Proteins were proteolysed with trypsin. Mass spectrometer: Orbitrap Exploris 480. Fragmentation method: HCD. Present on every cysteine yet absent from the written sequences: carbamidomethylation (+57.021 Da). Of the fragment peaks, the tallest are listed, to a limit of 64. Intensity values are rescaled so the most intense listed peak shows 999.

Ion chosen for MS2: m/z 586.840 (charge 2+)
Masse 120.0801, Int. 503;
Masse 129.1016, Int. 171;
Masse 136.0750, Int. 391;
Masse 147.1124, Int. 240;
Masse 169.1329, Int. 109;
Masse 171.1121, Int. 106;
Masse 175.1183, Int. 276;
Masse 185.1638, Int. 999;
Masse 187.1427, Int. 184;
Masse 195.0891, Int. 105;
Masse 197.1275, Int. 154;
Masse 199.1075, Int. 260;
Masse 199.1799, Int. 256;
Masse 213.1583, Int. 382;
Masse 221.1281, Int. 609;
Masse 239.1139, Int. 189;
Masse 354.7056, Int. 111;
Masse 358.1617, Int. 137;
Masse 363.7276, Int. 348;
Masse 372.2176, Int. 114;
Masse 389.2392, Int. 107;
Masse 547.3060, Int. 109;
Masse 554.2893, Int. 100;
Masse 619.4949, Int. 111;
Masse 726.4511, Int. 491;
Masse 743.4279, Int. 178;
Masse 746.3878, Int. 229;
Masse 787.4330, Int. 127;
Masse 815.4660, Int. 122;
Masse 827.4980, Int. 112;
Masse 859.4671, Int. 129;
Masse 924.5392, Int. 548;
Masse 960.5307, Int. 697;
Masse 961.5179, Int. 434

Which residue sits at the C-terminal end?
Lysine, K.

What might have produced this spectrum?
#1 IVTLDELIEK, probability 0.98

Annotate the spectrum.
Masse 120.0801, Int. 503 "n/a";
Masse 129.1016, Int. 171 "y1-18";
Masse 136.0750, Int. 391 "n/a";
Masse 147.1124, Int. 240 "y1";
Masse 169.1329, Int. 109 "n/a";
Masse 171.1121, Int. 106 "n/a";
Masse 175.1183, Int. 276 "n/a";
Masse 185.1638, Int. 999 "a2";
Masse 187.1427, Int. 184 "n/a";
Masse 195.0891, Int. 105 "n/a";
Masse 197.1275, Int. 154 "n/a";
Masse 199.1075, Int. 260 "n/a";
Masse 199.1799, Int. 256 "n/a";
Masse 213.1583, Int. 382 "b2";
Masse 221.1281, Int. 609 "n/a";
Masse 239.1139, Int. 189 "n/a";
Masse 354.7056, Int. 111 "n/a";
Masse 358.1617, Int. 137 "LDE internal";
Masse 363.7276, Int. 348 "n/a";
Masse 372.2176, Int. 114 "y3-17";
Masse 389.2392, Int. 107 "y3";
Masse 547.3060, Int. 109 "n/a";
Masse 554.2893, Int. 100 "n/a";
Masse 619.4949, Int. 111 "n/a";
Masse 726.4511, Int. 491 "n/a";
Masse 743.4279, Int. 178 "n/a";
Masse 746.3878, Int. 229 "y6";
Masse 787.4330, Int. 127 "n/a";
Masse 815.4660, Int. 122 "n/a";
Masse 827.4980, Int. 112 "n/a";
Masse 859.4671, Int. 129 "y7";
Masse 924.5392, Int. 548 "n/a";
Masse 960.5307, Int. 697 "y8";
Masse 961.5179, Int. 434 "n/a"

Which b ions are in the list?
b2.

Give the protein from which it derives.
PLCXc domain-containing protein (CELE_F38E9.1, Q20177), residues 186 to 195.

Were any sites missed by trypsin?
Missed sites: 0.

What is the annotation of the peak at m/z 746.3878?
The signal at m/z 746.3878 corresponds to y6, namely the last 6 residues (DELIEK), charge 1+.